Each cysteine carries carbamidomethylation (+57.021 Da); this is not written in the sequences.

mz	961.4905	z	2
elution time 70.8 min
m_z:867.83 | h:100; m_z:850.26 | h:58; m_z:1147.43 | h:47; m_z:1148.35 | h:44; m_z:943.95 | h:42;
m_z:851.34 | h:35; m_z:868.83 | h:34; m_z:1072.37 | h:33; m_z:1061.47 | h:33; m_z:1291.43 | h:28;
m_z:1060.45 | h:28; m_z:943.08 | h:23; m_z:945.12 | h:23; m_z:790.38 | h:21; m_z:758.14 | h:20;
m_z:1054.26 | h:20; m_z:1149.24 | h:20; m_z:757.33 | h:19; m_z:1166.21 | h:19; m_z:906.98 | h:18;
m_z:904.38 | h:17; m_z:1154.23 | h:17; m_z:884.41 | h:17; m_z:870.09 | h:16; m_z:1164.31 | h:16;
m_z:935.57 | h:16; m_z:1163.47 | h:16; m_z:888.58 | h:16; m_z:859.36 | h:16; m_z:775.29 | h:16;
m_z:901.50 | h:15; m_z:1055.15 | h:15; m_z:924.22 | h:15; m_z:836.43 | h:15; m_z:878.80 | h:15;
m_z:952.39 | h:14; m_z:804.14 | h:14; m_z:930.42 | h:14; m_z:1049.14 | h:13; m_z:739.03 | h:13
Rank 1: EGLAFIETSALEATNVEK
Assignment confidence: toss-up
Lower-ranked matches: LSESNMISPLPPFQSFK [long shot]
The fragments do not clearly separate these candidates.
Interpreted peaks under the best match:
790.38,y7
930.42,b9-H2O
952.39,prec-H2O++
1061.47,y10
1291.43,y12

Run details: Cleavage enzyme: trypsin. Fragmented using CID. Low-resolution MS/MS; allow 0.5 m/z on fragment masses.